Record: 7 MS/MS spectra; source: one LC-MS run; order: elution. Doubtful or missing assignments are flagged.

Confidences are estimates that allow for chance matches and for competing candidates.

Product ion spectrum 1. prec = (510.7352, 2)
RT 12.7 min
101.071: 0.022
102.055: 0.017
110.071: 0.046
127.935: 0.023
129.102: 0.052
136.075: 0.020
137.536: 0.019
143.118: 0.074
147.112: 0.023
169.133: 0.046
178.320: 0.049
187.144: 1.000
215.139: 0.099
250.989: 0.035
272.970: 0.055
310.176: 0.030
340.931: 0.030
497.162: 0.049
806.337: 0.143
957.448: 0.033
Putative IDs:
- TIDDEHYK | 50%
- another sequence or form | 50%
Fragment annotation:
| m/z | ion |
|---|---|
| 147.112 | y(1) |
| 310.176 | y(2) |
| 806.337 | y(6) |
| 215.139 | b(2) |
| 129.102 | y(1)-H2O |
| 187.144 | a(2) |
| 497.162 | internal DDEH |
| 102.055 | Imm-E |
| 110.071 | Imm-H |
| 136.075 | Imm-Y |

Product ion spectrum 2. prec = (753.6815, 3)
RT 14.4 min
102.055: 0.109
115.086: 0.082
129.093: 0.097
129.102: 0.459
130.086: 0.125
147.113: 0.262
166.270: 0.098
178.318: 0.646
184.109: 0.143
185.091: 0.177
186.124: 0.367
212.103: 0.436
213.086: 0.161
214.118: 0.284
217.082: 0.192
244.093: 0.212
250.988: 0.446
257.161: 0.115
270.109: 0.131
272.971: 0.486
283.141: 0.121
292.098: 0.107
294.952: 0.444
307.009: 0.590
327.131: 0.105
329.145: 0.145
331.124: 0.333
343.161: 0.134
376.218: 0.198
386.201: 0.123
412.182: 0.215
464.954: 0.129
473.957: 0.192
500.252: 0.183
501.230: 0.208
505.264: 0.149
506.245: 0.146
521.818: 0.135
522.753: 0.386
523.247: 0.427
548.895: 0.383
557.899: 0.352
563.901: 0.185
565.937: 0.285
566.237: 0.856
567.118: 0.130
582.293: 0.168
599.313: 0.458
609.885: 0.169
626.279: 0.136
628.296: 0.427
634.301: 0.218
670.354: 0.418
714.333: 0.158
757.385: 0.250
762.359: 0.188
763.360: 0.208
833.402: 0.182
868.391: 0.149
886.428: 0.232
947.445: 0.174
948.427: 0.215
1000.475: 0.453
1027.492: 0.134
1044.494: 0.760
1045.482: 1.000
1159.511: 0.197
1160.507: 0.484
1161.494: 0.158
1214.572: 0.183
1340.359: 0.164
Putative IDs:
- AGKENVASENVDPN[+0.9840]AEQETQK | 75%
- AGKENVASENVDPNAEQ[+0.9840]ETQK | 20%
Fragment annotation (best match):
| m/z | ion |
|---|---|
| 147.113 | y(1) |
| 376.218 | y(3) |
| 505.264 | y(4) |
| 762.359 | y(6) |
| 833.402 | y(7) |
| 948.427 | y(8) |
| 1045.482 | y(9) |
| 523.247 | y(9)++ |
| 1160.507 | y(10) |
| 257.161 | b(3) |
| 386.201 | b(4) |
| 500.252 | b(5) |
| 599.313 | b(6) |
| 670.354 | b(7) |
| 757.385 | b(8) |
| 886.428 | b(9) |
| 1000.475 | b(10) |
| 1214.572 | b(12) |
| 129.102 | y(1)-H2O |
| 130.086 | y(1)-NH3 |
| 185.091 | b(4)-NH3++ |
| 582.293 | b(6)-NH3 |
| 329.145 | internal NVD |
| 331.124 | internal SEN |
| 343.161 | internal ENV |
| 102.055 | Imm-E |

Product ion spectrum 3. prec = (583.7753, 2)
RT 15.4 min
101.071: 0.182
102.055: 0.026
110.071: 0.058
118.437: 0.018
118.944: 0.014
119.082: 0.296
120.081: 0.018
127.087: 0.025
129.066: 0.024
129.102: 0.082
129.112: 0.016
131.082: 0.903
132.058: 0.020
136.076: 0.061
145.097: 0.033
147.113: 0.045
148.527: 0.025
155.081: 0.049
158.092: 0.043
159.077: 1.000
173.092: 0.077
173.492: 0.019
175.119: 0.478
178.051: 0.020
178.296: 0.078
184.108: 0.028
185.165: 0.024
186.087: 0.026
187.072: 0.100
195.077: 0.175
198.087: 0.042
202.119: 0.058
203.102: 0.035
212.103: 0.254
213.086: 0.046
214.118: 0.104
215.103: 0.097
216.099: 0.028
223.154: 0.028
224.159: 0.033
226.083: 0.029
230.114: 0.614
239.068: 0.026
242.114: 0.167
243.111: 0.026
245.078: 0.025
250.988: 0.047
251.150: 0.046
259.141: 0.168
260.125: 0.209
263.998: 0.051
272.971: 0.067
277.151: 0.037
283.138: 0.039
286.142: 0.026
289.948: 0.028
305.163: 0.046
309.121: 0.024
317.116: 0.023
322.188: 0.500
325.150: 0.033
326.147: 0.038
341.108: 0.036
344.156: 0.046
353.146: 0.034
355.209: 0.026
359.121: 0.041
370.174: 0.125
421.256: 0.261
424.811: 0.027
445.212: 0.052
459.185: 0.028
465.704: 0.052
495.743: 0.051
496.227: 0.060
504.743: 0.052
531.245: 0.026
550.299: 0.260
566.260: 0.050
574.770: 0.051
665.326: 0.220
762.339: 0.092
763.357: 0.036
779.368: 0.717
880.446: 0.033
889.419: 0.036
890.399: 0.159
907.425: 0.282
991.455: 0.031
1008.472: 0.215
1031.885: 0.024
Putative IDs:
- SATQNDEVFR | 99%
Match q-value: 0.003
Residues whose order the peaks leave open: S1-A2
Fragment annotation:
| m/z | ion |
|---|---|
| 175.119 | y(1) |
| 322.188 | y(2) |
| 421.256 | y(3) |
| 550.299 | y(4) |
| 665.326 | y(5) |
| 779.368 | y(6) |
| 907.425 | y(7) |
| 1008.472 | y(8) |
| 504.743 | y(8)++ |
| 159.077 | b(2) |
| 260.125 | b(3) |
| 158.092 | y(1)-NH3 |
| 305.163 | y(2)-NH3 |
| 762.339 | y(6)-NH3 |
| 889.419 | y(7)-H2O |
| 890.399 | y(7)-NH3 |
| 445.212 | y(7)-H2O++ |
| 991.455 | y(8)-NH3 |
| 496.227 | y(8)-NH3++ |
| 242.114 | b(3)-H2O |
| 370.174 | b(4)-H2O |
| 131.082 | a(2) |
| 574.770 | p-H2O++ |
| 145.097 | internal AT-CO |
| 155.081 | internal AT-H2O |
| 173.092 | internal AT |
| 202.119 | internal TQ-CO |
| 212.103 | internal TQ-H2O |
| 230.114 | internal TQ |
| 243.111 | internal QN |
| 245.078 | internal DE |
| 326.147 | internal TQN-H2O |
| 341.108 | internal NDE-H2O |
| 344.156 | internal TQN |
| 359.121 | internal NDE |
| 459.185 | internal TQND |
| 101.071 | Imm-Q |
| 102.055 | Imm-E |
| 120.081 | Imm-F |

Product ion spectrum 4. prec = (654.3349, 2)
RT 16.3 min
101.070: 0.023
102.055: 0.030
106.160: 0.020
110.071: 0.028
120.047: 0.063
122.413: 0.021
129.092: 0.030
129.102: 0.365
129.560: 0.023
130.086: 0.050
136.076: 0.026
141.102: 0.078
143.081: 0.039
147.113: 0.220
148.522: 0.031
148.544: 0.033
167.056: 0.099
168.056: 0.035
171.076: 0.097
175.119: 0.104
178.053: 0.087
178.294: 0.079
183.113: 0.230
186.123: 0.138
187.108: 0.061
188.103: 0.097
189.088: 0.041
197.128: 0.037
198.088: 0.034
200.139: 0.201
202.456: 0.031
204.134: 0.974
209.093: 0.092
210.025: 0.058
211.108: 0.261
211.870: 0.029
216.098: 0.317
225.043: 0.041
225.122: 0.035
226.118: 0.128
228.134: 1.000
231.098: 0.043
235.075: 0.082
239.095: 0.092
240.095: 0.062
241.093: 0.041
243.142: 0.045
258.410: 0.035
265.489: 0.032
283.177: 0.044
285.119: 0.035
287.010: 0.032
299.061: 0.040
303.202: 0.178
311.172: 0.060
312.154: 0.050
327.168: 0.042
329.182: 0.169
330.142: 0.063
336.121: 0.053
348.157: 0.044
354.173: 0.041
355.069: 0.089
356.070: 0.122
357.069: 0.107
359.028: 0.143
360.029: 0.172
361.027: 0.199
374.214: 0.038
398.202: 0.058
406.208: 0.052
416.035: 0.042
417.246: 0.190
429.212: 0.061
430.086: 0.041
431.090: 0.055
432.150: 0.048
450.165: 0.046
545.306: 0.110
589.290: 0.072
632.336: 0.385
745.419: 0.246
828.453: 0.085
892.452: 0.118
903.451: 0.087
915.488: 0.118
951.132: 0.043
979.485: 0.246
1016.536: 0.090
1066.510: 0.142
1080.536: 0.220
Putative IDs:
- INTSM[+15.9949]LSQNVGK | 99%
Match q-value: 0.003
Residues whose order the peaks leave open: I1-N2
Fragment annotation:
| m/z | ion |
|---|---|
| 147.113 | y(1) |
| 204.134 | y(2) |
| 303.202 | y(3) |
| 417.246 | y(4) |
| 545.306 | y(5) |
| 632.336 | y(6) |
| 745.419 | y(7) |
| 892.452 | y(8) |
| 979.485 | y(9) |
| 1080.536 | y(10) |
| 228.134 | b(2) |
| 329.182 | b(3) |
| 129.102 | y(1)-H2O |
| 130.086 | y(1)-NH3 |
| 186.123 | y(2)-H2O |
| 187.108 | y(2)-NH3 |
| 828.453 | y(8)-CH4SO |
| 915.488 | y(9)-CH4SO |
| 1016.536 | y(10)-CH4SO |
| 211.108 | b(2)-NH3 |
| 311.172 | b(3)-H2O |
| 312.154 | b(3)-NH3 |
| 398.202 | b(4)-H2O |
| 200.139 | a(2) |
| 171.076 | internal TS-H2O |
| 188.103 | internal NT-CO |
| 189.088 | internal TS |
| 198.088 | internal NT-H2O |
| 216.098 | internal NT |
| 235.075 | internal SM[+15.9949] |
| 330.142 | internal SQN |
| 336.121 | internal TSM[+15.9949] |
| 348.157 | internal SM[+15.9949]L |
| 429.212 | internal SQNV |
| 450.165 | internal NTSM[+15.9949] |
| 101.070 | Imm-Q |

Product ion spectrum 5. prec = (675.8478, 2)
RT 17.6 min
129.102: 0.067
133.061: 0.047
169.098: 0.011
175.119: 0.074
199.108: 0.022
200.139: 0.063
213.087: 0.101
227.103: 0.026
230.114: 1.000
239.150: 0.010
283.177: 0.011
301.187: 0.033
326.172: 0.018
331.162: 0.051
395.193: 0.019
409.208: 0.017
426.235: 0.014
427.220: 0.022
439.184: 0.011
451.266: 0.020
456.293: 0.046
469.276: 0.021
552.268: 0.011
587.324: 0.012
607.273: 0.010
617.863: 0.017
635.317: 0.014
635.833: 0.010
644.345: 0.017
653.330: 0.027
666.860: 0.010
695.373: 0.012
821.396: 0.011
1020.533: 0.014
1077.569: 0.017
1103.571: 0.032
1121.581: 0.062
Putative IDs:
- AKTPAPEPDLTPN | 99%
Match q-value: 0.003
Residues whose order the peaks leave open: A1-K2, P4-A5, P6-E7, P8-L10
Fragment annotation:
| m/z | ion |
|---|---|
| 133.061 | y(1) |
| 230.114 | y(2) |
| 331.162 | y(3) |
| 200.139 | b(2) |
| 301.187 | b(3) |
| 469.276 | b(5) |
| 695.373 | b(7) |
| 1020.533 | b(10) |
| 1121.581 | b(11) |
| 213.087 | y(2)-NH3 |
| 426.235 | y(4)-H2O |
| 427.220 | y(4)-NH3 |
| 283.177 | b(3)-H2O |
| 451.266 | b(5)-H2O |
| 1103.571 | b(11)-H2O |
| 169.098 | internal PA |
| 199.108 | internal TP |
| 227.103 | internal PE |
| 326.172 | internal PDL |
| 395.193 | internal PAPE |
| 439.184 | internal PEPD |
| 552.268 | internal PEPDL |
| 607.273 | internal PAPEPD |

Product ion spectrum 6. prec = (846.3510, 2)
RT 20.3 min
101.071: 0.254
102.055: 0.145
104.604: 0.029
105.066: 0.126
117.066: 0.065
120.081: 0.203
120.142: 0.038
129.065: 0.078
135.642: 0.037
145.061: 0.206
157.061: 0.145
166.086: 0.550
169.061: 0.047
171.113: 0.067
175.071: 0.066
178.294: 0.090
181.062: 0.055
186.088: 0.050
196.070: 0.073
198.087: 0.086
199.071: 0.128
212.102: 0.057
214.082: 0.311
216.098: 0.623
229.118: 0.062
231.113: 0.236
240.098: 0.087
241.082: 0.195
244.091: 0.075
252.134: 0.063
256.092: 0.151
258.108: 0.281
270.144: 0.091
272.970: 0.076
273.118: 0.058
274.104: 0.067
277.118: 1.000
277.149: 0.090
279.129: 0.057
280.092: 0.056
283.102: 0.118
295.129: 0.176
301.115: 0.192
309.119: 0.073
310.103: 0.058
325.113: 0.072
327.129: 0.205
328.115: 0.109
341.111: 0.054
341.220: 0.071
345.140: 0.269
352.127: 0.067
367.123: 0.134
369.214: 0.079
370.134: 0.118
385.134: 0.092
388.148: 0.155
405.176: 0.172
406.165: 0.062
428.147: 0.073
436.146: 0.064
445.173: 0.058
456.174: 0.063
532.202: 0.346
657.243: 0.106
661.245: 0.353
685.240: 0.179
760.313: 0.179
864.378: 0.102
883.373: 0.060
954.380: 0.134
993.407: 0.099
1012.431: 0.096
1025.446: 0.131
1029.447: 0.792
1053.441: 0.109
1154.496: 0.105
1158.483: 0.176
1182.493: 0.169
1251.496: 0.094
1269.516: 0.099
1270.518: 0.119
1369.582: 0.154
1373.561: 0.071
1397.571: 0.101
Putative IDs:
- GSSSSQEPTAVESQEF plus a sodium ion in place of a proton (+21.982 Da), site not determined | 90%
Fragment annotation:
| m/z | ion |
|---|---|
| 166.086 | y(1) |
| 295.129 | y(2) |
| 661.245 | y(5) |
| 1029.447 | y(9) |
| 1158.483 | y(10) |
| 1373.561 | y(12) |
| 145.061 | b(2) |
| 406.165 | b(5) |
| 760.313 | b(8) |
| 1182.493 | b(12) |
| 1269.516 | b(13) |
| 1397.571 | b(14) |
| 277.118 | y(2)-H2O |
| 405.176 | y(3)-H2O |
| 1012.431 | y(9)-NH3 |
| 214.082 | b(3)-H2O |
| 301.115 | b(4)-H2O |
| 388.148 | b(5)-H2O |
| 1251.496 | b(13)-H2O |
| 117.066 | a(2) |
| 1154.496 | a(12) |
| 1369.582 | a(14) |
| 157.061 | internal SS-H2O |
| 171.113 | internal AV |
| 175.071 | internal SS |
| 198.087 | internal SQ-H2O |
| 216.098 | internal SQ |
| 240.098 | internal QE-H2O |
| 252.134 | internal PTA-H2O |
| 258.108 | internal QE |
| 270.144 | internal PTA |
| 327.129 | internal SQE-H2O |
| 345.140 | internal SQE |
| 367.123 | internal E[+21.9819]SQ |
| 369.214 | internal PTAV |
| 101.071 | Imm-Q |
| 102.055 | Imm-E |
| 120.081 | Imm-F |
| 1270.518 | b(13) M+1 |

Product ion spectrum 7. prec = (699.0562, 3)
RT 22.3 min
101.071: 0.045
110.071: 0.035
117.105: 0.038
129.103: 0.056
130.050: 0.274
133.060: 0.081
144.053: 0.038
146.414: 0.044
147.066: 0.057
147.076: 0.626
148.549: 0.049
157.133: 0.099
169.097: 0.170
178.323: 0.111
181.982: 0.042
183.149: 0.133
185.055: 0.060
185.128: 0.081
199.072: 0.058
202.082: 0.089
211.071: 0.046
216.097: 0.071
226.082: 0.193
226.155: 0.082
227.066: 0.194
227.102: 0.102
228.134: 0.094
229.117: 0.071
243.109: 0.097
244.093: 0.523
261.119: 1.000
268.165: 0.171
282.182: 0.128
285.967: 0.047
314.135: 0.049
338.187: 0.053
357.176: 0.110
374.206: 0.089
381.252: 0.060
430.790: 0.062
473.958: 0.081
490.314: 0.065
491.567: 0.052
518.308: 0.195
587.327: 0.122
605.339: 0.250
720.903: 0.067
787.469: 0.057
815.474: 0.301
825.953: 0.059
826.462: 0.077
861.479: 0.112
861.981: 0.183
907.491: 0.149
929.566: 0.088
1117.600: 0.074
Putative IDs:
- PAVLHSPLPKPESSPIAINQ | 99%
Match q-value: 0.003
Residues whose order the peaks leave open: P1-A2, P7-L8, P9-S14, P15-I16
Fragment annotation:
| m/z | ion |
|---|---|
| 147.076 | y(1) |
| 261.119 | y(2) |
| 374.206 | y(3) |
| 169.097 | b(2) |
| 268.165 | b(3) |
| 381.252 | b(4) |
| 518.308 | b(5) |
| 605.339 | b(6) |
| 815.474 | b(8) |
| 720.903 | b(14)++ |
| 825.953 | b(16)++ |
| 861.479 | b(17)++ |
| 130.050 | y(1)-NH3 |
| 243.109 | y(2)-H2O |
| 244.093 | y(2)-NH3 |
| 357.176 | y(3)-NH3 |
| 587.327 | b(6)-H2O |
| 490.314 | a(5) |
| 157.133 | internal IA-CO |
| 185.128 | internal IA |
| 226.155 | internal PK |
| 227.102 | internal PE |
| 228.134 | internal IN |
| 282.182 | internal PIA |
| 314.135 | internal PES |
| 101.071 | Imm-Q |
| 110.071 | Imm-H |
| 826.462 | b(16)++ M+1 |
| 861.981 | b(17)++ M+1 |

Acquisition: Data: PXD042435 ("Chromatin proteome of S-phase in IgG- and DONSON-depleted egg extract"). The analysed material came from Xenopus laevis. Peptides were produced with trypsin as the protease. Mass spectrometer used: Orbitrap Fusion Lumos.